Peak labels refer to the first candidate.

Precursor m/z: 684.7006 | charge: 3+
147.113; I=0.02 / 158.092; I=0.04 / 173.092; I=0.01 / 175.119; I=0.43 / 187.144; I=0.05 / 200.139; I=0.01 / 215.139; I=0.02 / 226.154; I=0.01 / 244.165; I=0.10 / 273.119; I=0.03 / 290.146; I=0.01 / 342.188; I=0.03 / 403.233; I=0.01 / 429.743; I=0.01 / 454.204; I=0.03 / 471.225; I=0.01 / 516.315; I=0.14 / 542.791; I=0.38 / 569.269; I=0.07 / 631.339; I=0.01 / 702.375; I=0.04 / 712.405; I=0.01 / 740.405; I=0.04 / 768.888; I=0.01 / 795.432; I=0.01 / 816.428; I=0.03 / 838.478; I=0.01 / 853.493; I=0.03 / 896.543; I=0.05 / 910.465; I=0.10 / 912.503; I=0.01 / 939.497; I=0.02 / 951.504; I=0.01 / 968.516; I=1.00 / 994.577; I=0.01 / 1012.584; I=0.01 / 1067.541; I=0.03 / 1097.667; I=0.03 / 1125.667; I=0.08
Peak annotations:
  175.119 y1 +R
  290.146 y2 +D
  403.233 y3 +I
  516.315 y4 +L
  631.339 y5 +D
  702.375 y6 +A
  429.743 y7^2+ +R
  542.791 y9^2+ +PE
  342.188 b3 +ANR
  471.225 b4 +E
  740.405 b7 +IGV
  853.493 b8 +L
  968.516 b9 +D
  768.888 b14^2+
  939.497 b17^2+ +LID
  273.119 y2-NH3
  1067.541 y9-NH3
  454.204 b4-NH3
  816.428 b15-H2O^2+
  158.092 a2
  712.405 a7
  569.269 int. PERAD
Peptide: ANREIGVLDPERADLIDR 0.99
Mods: none; Formula: C86H146N28O30; Monoisotopic mass: 2051.0760 Da; Bonds covered: 12 of 17; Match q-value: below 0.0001; Measured neutral mass: 2051.080 Da; Order taken from the database: A1-R3, I5-V7, P10-E11

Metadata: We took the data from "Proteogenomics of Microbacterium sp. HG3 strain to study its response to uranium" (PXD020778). Source species: Microbacterium sp. Conditions of this sample: strain: HG3. For digestion, trypsin was used. The mass spectrometer was Q Exactive HF.